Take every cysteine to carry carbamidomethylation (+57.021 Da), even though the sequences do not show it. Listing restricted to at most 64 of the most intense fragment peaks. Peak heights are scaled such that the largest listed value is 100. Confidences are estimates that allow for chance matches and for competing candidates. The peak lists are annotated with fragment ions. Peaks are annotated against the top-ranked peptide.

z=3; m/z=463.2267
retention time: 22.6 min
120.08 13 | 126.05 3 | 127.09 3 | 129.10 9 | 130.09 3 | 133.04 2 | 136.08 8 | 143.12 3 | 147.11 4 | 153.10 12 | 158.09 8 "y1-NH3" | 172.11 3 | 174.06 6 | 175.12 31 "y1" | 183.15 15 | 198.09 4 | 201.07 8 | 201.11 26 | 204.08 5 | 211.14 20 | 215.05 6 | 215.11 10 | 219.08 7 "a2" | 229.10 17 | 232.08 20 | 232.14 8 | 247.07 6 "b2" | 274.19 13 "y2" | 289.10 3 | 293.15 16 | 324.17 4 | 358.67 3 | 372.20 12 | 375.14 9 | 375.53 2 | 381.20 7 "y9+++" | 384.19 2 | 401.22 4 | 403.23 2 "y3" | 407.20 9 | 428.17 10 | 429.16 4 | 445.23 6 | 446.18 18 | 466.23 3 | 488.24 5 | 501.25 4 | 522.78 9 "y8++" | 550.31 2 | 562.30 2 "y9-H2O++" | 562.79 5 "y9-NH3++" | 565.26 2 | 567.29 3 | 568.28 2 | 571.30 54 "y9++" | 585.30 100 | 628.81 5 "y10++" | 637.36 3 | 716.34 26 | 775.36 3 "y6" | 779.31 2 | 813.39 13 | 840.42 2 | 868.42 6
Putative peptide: MDPLRNEEEVR (99%)
Molecular formula: C56H94N18O21S
Calculated mass: 1386.6562 Da
Mass error: +1.5 ppm
Intensity explained: 24%
Cleavages seen: 7 of 10
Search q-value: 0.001
From protein: Polycomb group RING finger protein 1 (PCGF1, Q9BSM1)
Order taken from the database: L4-R5, N6-E8

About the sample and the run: The material is from Homo sapiens. The peptides result from digestion with trypsin. Instrument: Orbitrap Exploris 480, HCD.